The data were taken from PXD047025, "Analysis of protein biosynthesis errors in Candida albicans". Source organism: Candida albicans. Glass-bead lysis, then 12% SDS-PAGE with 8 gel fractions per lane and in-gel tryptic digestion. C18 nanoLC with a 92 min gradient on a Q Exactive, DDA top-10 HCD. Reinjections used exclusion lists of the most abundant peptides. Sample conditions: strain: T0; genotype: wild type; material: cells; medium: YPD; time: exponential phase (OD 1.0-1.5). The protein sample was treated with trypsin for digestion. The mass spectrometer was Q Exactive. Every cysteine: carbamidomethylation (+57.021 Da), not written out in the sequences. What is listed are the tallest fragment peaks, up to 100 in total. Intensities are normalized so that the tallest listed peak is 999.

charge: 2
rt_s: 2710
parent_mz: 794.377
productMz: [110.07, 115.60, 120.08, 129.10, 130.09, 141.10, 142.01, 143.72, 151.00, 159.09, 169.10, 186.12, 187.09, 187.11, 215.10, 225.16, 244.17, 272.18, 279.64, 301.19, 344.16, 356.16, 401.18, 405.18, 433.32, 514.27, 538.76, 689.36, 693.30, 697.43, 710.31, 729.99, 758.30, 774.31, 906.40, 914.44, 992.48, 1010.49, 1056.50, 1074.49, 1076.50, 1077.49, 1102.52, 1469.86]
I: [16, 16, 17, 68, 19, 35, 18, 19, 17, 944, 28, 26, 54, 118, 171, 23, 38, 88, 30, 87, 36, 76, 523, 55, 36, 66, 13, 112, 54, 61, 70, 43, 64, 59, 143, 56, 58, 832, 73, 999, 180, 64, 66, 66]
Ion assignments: 129.10 -> y1-H2O+; 130.09 -> y1-NH3+; 141.10 -> internal-PA-CO; 159.09 -> immonium W; 169.10 -> internal-PA; 186.12 -> y2-H2O+; 187.11 -> a2+; 215.10 -> b2+; 301.19 -> y3+; 344.16 -> internal-AGNT; 401.18 -> b3+; 514.27 -> b4+; 906.40 -> y9+; 1010.49 -> y11-CH4SO+; 1074.49 -> y11+
Candidate peptides:
#1 DVWIPAGNTGM(ox)EPGK: 90%
Monoisotopic mass: 1586.7399 Da | Explained intensity: 73% | Bonds covered: 5 of 14 | Protein: 60S acidic ribosomal protein P0 (RPP0, A0A1D8PQS0) | Protein's organism: Candida albicans | Residues the ladder does not order: D1-V2, P5-A6, G7-E12, P13-K15